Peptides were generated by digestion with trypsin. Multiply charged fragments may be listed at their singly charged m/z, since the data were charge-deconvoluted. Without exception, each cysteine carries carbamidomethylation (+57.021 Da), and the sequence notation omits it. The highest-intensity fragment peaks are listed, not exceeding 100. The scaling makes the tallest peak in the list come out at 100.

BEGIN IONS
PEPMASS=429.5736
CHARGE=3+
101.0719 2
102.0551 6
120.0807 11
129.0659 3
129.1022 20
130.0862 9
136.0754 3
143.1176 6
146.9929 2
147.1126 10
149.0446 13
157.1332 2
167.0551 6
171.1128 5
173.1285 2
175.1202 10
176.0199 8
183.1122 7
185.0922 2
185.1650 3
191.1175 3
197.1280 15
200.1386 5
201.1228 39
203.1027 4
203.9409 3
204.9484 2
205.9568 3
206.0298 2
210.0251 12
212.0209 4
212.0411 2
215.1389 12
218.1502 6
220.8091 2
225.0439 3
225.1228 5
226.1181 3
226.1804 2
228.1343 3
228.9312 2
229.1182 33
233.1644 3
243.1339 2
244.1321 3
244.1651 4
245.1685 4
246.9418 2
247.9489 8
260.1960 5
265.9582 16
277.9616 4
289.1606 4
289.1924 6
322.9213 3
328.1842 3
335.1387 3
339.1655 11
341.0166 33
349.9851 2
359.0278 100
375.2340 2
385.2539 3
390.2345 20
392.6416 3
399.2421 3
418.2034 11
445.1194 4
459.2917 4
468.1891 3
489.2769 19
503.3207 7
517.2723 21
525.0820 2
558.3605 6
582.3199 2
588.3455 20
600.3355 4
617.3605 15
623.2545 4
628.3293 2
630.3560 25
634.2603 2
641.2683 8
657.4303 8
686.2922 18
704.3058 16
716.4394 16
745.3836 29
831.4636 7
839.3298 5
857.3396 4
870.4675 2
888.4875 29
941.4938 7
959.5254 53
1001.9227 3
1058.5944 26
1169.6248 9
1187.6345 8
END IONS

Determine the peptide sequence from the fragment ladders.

Charge 3+ and m/z 429.5736 put the neutral mass of the precursor at 1285.699 Da.

y ions, from the C-terminus, starting at water plus a proton (19.018):
y1 175.1202: +156.1024 = R
y3 375.2340: +200.1138 = possibly L/I + S, or T + V (order not shown)
y4 489.2769: +114.0429 = N
y5 588.3455: +99.0686 = V
y6 716.4394: +128.0939 = K
y7 831.4636: +115.0242 = D
y8 888.4875: +57.0239 = G
y9 959.5254: +71.0379 = A
y10 1058.5944: +99.0690 = V
y11 1187.6345: +129.0401 = E
From the end of the y ladder to the whole peptide (MH+): 99.07 = V

Series: b; read from: N-terminus; start: a proton (1.007):
b2 229.1182: +228.1109 = possibly D + L/I, or E + V, or M + P (order not shown)
b3 328.1842: +99.0660 = V

These singly charged ions give only part of the sequence: VEVAGDKVN(200.1138 Da)R.

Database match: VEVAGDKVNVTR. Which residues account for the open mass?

VT accounts for the 200.1138 gap (calc. 200.116).
Its calculated mass is 1285.699 Da, and the precursor gives 1285.699.

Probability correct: 0.99
Ions assigned: y1 = 175.1202; y3 = 375.2340; y4 = 489.2769; y5 = 588.3455; y6 = 716.4394; y7 = 831.4636; y8 = 888.4875; y9 = 959.5254; y10 = 1058.5944; y11 = 1187.6345; b2 = 229.1182; b3 = 328.1842; y11-H2O = 1169.6248; a2 = 201.1228; VAG internal = 228.1343; Imm-E = 102.0551